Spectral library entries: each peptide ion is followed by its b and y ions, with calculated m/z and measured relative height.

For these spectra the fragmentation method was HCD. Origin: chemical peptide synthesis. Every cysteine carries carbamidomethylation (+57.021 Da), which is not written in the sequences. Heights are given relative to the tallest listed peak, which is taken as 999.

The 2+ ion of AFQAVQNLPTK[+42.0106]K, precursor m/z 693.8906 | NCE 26
```text
- 1240.668	20 b11
- 1168.668	110 y10
- 1040.610	500 y9
- 969.573	420 y8
- 872.462	200 b8
- 870.504	539 y7
- 759.378	50 b7
- 742.446	270 y6
- 658.372	30 y11++
- 645.336	50 b6
- 628.403	150 y5
- 584.838	160 y10++
- 517.277	170 b5
- 515.319	999 y4
- 435.756	10 y7++
- 418.266	40 y3
- 418.208	390 b4
- 347.171	340 b3
- 317.218	60 y2
- 219.113	150 b2
- 147.113	80 y1
```

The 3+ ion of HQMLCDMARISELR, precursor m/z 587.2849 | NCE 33
```text
- 811.894	749 y13++
- 793.368	20 b13++
- 785.307	70 b6
- 747.865	999 y12++
- 736.826	110 b12++
- 682.345	230 y11++
- 672.305	20 b11++
- 625.803	130 y10++
- 617.362	60 y5
- 572.246	20 b9++
- 545.787	50 y9++
- 510.249	30 b4
- 504.278	60 y4
- 488.274	420 y8++
- 422.754	10 y7++
- 397.165	50 b3
- 288.203	480 y2
- 266.125	300 b2
- 175.119	210 y1
```

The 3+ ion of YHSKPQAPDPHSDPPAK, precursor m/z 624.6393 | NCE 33
```text
- 1060.506	50 y10
- 1024.485	230 b9
- 848.426	110 y8
- 812.405	50 b7
- 786.394	40 y15++
- 779.358	40 b14++
- 751.373	10 y7
- 730.831	100 b13++
- 678.831	70 y13++
- 629.802	10 b11++
- 614.314	60 y6
- 530.757	10 y10++
- 516.257	60 b4
- 512.746	40 b9++
- 424.717	230 y8++
- 412.255	999 y4
- 388.162	80 b3
- 376.190	30 y7++
- 315.203	120 y3
- 301.130	390 b2
- 218.150	10 y2
- 147.113	90 y1
```

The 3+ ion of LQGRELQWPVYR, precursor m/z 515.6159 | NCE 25
```text
- 1011.537	100 b8
- 848.441	20 y6
- 825.458	330 b7
- 720.383	220 y5
- 716.378	210 y11++
- 697.399	70 b6
- 652.349	559 y10++
- 584.315	60 b5
- 554.799	10 b9++
- 534.303	999 y4
- 506.272	50 b8++
- 437.251	70 y3
- 413.233	120 b7++
- 360.695	60 y5++
- 349.203	30 b6++
- 338.182	30 y2
- 267.655	290 y4++
- 242.150	130 b2
- 175.119	30 y1
```

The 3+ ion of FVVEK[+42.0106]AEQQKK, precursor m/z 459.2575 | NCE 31
```text
- 1030.553	210 y8
- 901.510	420 y7
- 731.405	639 y6
- 660.367	260 y5
- 614.848	220 y10++
- 565.314	999 y9++
- 531.325	110 y4
- 515.780	380 y8++
- 451.259	539 y7++
- 403.266	60 y3
- 275.208	120 y2
- 247.144	300 b2
- 147.113	140 y1
```

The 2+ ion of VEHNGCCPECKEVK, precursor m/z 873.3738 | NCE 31
```text
- 1500.566	70 b12
- 1380.570	380 y11
- 1371.524	80 b11
- 1266.528	260 y10
- 1243.429	130 b10
- 1209.506	70 y9
- 1083.398	90 b9
- 1049.475	140 y8
- 889.445	330 y7
- 857.303	180 b7
- 823.840	90 y13++
- 800.321	180 b13++
- 759.318	999 y12++
- 750.787	569 b12++
- 697.272	130 b6
- 690.789	100 y11++
- 686.266	90 b11++
- 663.349	130 y5
- 537.242	60 b5
- 503.319	90 y4
- 480.220	230 b4
- 375.224	150 y3
- 366.177	470 b3
- 246.181	210 y2
- 147.113	90 y1
```

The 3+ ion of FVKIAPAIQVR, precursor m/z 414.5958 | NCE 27
```text
- 867.541	30 y8
- 840.534	20 b8
- 754.457	50 y7
- 727.450	400 b7
- 683.420	130 y6
- 656.413	30 b6
- 586.367	330 y5
- 559.360	250 b5
- 547.856	10 y10++
- 515.330	519 y4
- 498.322	80 y9++
- 488.323	70 b4
- 402.246	999 y3
- 375.239	30 b3
- 364.229	30 b7++
- 342.214	180 y6++
- 328.710	130 b6++
- 274.187	220 y2
- 258.169	80 y4++
- 247.144	50 b2
- 201.627	10 y3++
- 175.119	140 y1
```

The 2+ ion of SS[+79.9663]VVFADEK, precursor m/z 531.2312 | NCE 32
```text
- 807.425	80 y7
- 708.356	809 y6
- 609.288	999 y5
- 462.219	290 y4
- 391.182	150 y3
- 354.682	30 y6++
- 354.106	20 b3
- 276.155	350 y2
- 255.038	50 b2
- 147.113	120 y1
```

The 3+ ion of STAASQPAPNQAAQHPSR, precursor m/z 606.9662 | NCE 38
```text
- 1273.640	210 y12
- 1176.587	100 y11
- 1105.550	569 y10
- 1008.497	210 y9
- 894.454	260 y8
- 766.395	430 y7
- 695.358	410 y6
- 637.323	220 y12++
- 624.321	190 y5
- 588.797	130 y11++
- 553.279	999 y10++
- 546.252	30 b6
- 504.752	140 y9++
- 496.263	370 y4
- 447.731	30 y8++
- 418.193	40 b5
- 383.701	10 y7++
- 359.204	699 y3
- 348.183	10 y6++
- 331.161	160 b4
- 262.151	40 y2
- 260.124	250 b3
- 189.087	160 b2
- 175.119	90 y1
```